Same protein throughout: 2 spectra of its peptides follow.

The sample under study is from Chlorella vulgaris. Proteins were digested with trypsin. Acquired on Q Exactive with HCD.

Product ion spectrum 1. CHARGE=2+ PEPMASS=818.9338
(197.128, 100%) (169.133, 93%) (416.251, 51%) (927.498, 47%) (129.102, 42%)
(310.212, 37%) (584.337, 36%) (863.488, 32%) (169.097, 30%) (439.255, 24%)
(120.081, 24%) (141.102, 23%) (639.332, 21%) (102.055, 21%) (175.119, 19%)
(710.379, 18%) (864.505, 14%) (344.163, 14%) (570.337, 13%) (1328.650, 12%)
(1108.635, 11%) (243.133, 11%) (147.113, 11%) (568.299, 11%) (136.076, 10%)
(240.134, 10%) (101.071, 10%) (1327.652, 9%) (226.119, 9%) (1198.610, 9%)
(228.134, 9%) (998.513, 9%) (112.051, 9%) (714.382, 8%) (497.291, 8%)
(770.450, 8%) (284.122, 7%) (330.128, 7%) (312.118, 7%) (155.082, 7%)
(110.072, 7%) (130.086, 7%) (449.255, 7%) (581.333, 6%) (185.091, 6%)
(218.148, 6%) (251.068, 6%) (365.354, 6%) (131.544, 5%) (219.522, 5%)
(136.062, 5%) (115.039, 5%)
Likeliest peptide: PVLEEAAPVM[+15.9949]PAPATK, 98%
Fragment matches: imm E 102.055, y(1)-18 129.102, y(1)-17 130.086, AP-28 internal 141.102, y(1) 147.113, AP internal 169.097, a(2) 169.133, b(2) 197.128, AAP internal 240.134, LE internal 243.133, b(3) 310.212, EEA-18 internal 312.118, EEA internal 330.128, PVM[+15.9949] internal 344.163, y(4) 416.251, b(4) 439.255, b(5) 568.299, y(6) 584.337, b(6) 639.332, b(7) 710.379, y(9) 927.498, y(12) 1198.610, y(13) 1327.652, y(13) 13C 1328.650

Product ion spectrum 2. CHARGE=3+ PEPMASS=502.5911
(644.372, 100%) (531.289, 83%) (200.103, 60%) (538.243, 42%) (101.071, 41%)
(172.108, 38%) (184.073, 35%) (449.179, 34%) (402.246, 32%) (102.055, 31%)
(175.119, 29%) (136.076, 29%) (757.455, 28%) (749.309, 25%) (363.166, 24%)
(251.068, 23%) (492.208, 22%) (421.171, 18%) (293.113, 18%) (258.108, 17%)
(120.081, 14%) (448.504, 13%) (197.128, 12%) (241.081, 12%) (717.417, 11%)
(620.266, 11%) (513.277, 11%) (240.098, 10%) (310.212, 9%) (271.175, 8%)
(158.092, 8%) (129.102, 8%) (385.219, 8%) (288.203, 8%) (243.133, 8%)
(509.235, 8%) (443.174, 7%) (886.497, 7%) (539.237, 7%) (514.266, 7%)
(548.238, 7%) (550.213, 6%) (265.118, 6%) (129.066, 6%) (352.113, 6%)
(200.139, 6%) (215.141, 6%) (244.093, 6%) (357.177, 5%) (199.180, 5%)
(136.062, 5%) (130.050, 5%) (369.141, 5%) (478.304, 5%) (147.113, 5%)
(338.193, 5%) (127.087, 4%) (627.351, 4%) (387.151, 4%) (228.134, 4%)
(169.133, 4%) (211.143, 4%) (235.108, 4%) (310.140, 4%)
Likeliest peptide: [+57.0215]-AAYEQELLENLR, 90%
Fragment matches: a(1) 101.071, imm E 102.055, b(1) 129.066, imm Y 136.076, y(1)-17 158.092, a(2) 172.108, y(1) 175.119, b(2) 200.103, NL-28 internal 200.139, NL internal 228.134, AY internal 235.108, EQ-18 internal 240.098, EL internal 243.133, EN internal 244.093, EQ internal 258.108, YE-28 internal 265.118, y(2)-17 271.175, y(2) 288.203, YE internal 293.113, LEN internal 357.177, b(3) 363.166, EQE-18 internal 369.141, y(3)-17 385.219, EQE internal 387.151, y(3) 402.246, YEQ internal 421.171, b(4) 492.208, y(4)-18 513.277, y(4)-17 514.266, y(4) 531.289, YEQE internal 550.213, b(5) 620.266, y(5)-17 627.351, y(5) 644.372, b(6) 749.309, y(6) 757.455, y(7) 886.497

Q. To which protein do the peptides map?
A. Uncharacterized protein (D9Q98_010223, A0A9D4TJV9).

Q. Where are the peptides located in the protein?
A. AAYEQELLENLR (79-90), PVLEEAAPVMPAPATK (235-250).

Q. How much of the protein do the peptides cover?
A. They cover 8% of the protein, 28 of its 366 residues.